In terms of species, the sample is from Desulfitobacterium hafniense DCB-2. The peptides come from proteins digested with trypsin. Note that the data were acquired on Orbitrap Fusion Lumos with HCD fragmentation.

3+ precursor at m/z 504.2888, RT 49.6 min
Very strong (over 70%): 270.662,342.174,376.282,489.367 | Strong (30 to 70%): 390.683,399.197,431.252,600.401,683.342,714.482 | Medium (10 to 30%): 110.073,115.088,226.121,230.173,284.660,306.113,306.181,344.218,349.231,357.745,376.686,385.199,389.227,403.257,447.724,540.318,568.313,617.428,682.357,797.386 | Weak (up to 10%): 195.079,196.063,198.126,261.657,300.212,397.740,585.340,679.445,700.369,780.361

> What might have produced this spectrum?
[+229.1629]-NSHDNPQIK[+229.1629] (0.99)

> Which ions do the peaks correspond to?
* 489.367 = y2
* 376.282 = y1
* 342.174 = b4^2
* 399.197 = b5^2
* 431.252 = b2
* 390.683 = b5-NH3^2
* 600.401 = y3-NH3
* 714.482 = y4
* 683.342 = b4
* 226.121 = internal PQ
* 230.173 = intact tag
* 617.428 = y3
* 284.660 = b3^2
* 110.073 = immonium H
* 797.386 = b5
* 344.218 = b1
* 447.724 = b6^2
* 357.745 = y4^2
* 403.257 = a2
* 349.231 = y4-NH3^2
* 568.313 = b3
* 540.318 = a3
* 198.126 = internal PQ-CO
* 780.361 = b5-NH3

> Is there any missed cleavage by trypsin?
No, none.

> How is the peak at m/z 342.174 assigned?
m/z 342.174 represents b4^2, namely the first 4 residues (NSHD), charge 2+.

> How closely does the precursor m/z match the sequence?
Using the theoretical m/z of 504.2841, one obtains an error of +9.3 ppm.